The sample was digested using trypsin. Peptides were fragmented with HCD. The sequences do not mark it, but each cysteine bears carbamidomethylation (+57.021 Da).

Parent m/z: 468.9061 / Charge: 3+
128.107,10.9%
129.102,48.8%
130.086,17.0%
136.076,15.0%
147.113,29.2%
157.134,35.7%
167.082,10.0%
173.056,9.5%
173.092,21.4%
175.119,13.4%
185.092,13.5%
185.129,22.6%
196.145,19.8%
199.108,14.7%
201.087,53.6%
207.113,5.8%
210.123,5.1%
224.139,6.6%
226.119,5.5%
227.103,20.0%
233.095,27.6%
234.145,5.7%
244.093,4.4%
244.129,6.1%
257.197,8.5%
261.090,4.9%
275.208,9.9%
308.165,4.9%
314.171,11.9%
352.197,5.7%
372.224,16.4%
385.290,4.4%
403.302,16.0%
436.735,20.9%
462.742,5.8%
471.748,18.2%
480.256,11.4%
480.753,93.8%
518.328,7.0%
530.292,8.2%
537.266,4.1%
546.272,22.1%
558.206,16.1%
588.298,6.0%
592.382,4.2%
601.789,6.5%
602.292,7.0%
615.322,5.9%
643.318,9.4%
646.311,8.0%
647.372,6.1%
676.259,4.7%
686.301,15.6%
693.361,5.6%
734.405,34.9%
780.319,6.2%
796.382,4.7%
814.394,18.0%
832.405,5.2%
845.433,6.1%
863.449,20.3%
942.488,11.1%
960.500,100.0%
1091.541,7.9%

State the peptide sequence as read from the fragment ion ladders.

A neutral mass of 1403.696 Da follows from the precursor at m/z 468.9061 with charge 3+.

Here is the y series, read from the C-terminus and starting from water plus a proton (19.018):
y1 147.113: +128.095 = K
y2 275.208: +128.095 = K
y3 403.302: +128.094 = K
y4 518.328: +115.026 = D
y5 647.372: +129.044 = E
y6 734.405: +87.033 = S
y7 863.449: +129.044 = E
y8 960.500: +97.051 = P
y9 1091.541: +131.041 = M
Delta (MH+ - last y): 313.16 = an unresolved gap

b ions: N-terminus first, starting mass one proton (1.007):
b2 185.129: +184.122 = a gap that could be A + L/I
b3 314.171: +129.042 = E

These singly charged ions give only part of the sequence: [184.122 Da]EMPESEDKKK.

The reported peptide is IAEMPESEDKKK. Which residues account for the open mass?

- IA: calculated 184.121, observed 184.122
Peptide mass: 1403.697 Da (calculated).

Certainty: 99%
Peak assignments: 129.102 [y1-18], 130.086 [y1-17], 147.113 [y1], 157.134 [a2], 173.092 [internal AE-28], 185.129 [b2], 199.108 [internal PE-28], 201.087 [internal AE], 227.103 [internal PE], 233.095 [internal EM-28], 244.129 [internal DK], 257.197 [y2-18], 261.090 [internal EM], 275.208 [y2], 314.171 [b3], 372.224 [internal DKK], 385.290 [y3-18], 403.302 [y3], 471.748 [y8-18(2+)], 480.753 [y8(2+)], 518.328 [y4], 537.266 [y9-18(2+)], 546.272 [y9(2+)], 558.206 [internal PESED], 601.789 [y10-18(2+)], 602.292 [y10-18(2+) isotope], 646.311 [y11(2+)], 647.372 [y5], 686.301 [internal PESEDK], 734.405 [y6], 845.433 [y7-18], 863.449 [y7], 942.488 [y8-18], 960.500 [y8], 1091.541 [y9]